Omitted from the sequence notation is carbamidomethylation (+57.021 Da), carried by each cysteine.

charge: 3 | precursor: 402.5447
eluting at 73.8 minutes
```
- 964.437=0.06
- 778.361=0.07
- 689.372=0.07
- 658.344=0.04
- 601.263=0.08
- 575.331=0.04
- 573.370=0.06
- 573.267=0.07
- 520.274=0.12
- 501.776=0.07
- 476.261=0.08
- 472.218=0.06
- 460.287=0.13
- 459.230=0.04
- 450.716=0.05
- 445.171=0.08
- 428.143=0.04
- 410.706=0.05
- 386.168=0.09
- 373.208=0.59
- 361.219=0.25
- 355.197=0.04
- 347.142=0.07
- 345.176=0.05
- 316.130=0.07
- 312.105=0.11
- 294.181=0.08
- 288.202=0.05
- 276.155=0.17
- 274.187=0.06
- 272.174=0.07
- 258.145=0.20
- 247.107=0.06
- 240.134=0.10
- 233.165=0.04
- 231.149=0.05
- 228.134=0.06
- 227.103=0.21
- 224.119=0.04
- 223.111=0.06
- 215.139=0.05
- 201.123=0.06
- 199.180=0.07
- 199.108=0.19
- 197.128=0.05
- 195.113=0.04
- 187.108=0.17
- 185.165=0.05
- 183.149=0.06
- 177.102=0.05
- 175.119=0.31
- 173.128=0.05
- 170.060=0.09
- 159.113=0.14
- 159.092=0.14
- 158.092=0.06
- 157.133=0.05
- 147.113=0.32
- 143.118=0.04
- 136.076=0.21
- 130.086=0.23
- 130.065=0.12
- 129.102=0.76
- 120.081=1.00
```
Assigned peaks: 120.081 (immonium F), 129.102 (y1-H2O), 130.086 (y1-NH3), 147.113 (y1), 159.092 (immonium W), 187.108 (y3(2+)), 258.145 (y2-H2O), 276.155 (y2), 355.197 (y3-H2O), 373.208 (y3), 445.171 (internal WEE), 520.274 (y4), 573.267 (internal KWEE), 778.361 (y6), 964.437 (y7)
Best match: IKWEEFPEK - 99%
Modified residues: none | Elemental formula: C58H84N12O16 | Error: -0.5 ppm | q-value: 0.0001 | Precursor neutral mass: 1204.612 Da

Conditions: Fecal microbes isolated by differential centrifugation; triflic acid protein extraction, reduction, alkylation, trypsin digestion (or FP-probe streptavidin enrichment); C18 desalting; 4 h nano C18 gradient; Orbitrap Fusion DDA, MS1 120K, MS2 30K. Sample conditions: organism: human gut microbiota; material: fecal microbes (stool). Proteins were subjected to digestion with trypsin. The fragmentation method was HCD, and the measurements were made on Orbitrap Fusion.